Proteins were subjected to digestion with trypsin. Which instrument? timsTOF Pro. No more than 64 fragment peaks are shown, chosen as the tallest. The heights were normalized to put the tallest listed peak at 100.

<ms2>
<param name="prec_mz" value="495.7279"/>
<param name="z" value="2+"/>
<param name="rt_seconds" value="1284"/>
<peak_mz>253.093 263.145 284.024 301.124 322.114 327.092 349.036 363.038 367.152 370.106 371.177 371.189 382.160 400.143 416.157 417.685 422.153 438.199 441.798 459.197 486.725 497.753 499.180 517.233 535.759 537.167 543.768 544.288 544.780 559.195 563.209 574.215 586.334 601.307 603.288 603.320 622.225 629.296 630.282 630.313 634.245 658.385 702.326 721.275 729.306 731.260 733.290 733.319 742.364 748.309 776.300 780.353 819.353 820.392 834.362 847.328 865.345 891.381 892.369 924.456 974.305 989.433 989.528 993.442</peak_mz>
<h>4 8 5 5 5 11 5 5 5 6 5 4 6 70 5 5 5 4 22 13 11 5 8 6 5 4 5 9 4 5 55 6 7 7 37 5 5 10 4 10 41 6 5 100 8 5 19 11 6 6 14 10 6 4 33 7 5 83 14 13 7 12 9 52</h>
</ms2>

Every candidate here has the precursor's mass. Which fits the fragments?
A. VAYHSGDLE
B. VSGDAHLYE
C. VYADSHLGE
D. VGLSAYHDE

Answer: D, VGLSAYHDE.

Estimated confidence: firm, 99%
Identified fragments: 400.143 = y3, 563.209 = y4, 634.245 = y5, 721.275 = y6, 834.362 = y7, 417.685 = y7^2, 891.381 = y8, 486.725 = precursor-H2O^2, 253.093 = HD internal, 416.157 = YHD internal, 459.197 = SAYH internal